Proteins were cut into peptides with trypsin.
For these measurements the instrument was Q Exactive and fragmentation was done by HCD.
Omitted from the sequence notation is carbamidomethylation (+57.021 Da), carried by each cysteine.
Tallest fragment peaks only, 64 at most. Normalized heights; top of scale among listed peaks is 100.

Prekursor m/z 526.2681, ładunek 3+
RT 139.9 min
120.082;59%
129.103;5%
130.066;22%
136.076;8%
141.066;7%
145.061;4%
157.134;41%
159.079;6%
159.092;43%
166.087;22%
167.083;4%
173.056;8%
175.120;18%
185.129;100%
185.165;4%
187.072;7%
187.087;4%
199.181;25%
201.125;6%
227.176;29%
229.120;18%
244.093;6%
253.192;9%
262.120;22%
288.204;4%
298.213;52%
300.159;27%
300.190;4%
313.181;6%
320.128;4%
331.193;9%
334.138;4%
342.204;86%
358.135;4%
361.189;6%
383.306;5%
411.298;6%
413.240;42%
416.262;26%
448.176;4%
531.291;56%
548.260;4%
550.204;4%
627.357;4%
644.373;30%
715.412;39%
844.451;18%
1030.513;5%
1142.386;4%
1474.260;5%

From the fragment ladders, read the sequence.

Precursor m/z = 526.2681, charge = 3+, neutral mass = 1575.782 Da.

y ions read from the C-terminal end; the starting point is water plus a proton (19.018):
y1 175.120: +156.102 = R
y2 288.204: +113.084 = L/I
y3 416.262: +128.058 = Q
y4 531.291: +115.029 = D
y5 644.373: +113.082 = L/I
y6 715.412: +71.039 = A
y7 844.451: +129.039 = E
From: last y ion; to: whole peptide (MH+); difference: 732.34 = an unresolved gap

b ladder, starting at 1.007 for a proton, read from the N-terminus:
b? 187.072: +186.065 = perhaps W, or A + D, or E + G (order unknown)
b? 334.138: +147.066 = F
b? 448.176: +114.038 = N

Given the precursor mass, the b ion at 448.176 and the y ion at 844.451 break bonds that are 285.17 apart: an unresolved gap

Combined: [gap 186.065]FN[gap 285.17]EALDQLR. These steps give only the mass of each gap. I and L are not distinguished.

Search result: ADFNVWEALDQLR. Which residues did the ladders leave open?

- AD: calculated 186.064, observed 186.065
- VW: calculated 285.148, observed 285.17
Its calculated mass is 1575.768 Da, and the precursor gives 1575.782.

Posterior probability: 99%
What each peak is:
F immonium 120.082
a2 159.079
W immonium 159.092
y1 175.120
b2 187.072
y2 288.204
b3 334.138
internal FNV 361.189
y3 416.262
b4 448.176
y4 531.291
y5-NH3 627.357
y5 644.373
y6 715.412
y7 844.451